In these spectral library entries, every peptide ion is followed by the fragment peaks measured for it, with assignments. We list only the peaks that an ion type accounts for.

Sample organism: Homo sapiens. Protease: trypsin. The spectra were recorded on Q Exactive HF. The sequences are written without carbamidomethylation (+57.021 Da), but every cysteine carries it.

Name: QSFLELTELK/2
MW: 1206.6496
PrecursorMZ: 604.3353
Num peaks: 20
101.071 15 a1
102.056 10 immonium E
120.081 100 immonium F
129.103 40 y1-H2O
147.112 43 y1
188.102 11 a2
197.127 9 internal LT-H2O
198.087 17 b2-H2O
215.139 13 internal LT
243.133 12 internal LE
260.196 40 y2
345.151 9 b3-H2O
371.229 11 y3-H2O
490.289 14 y4
595.325 21 p-H2O 2+
714.407 13 y6-H2O
732.411 47 y6
845.496 36 y7
930.456 14 b8-H2O
992.555 12 y8
Confidence: very strong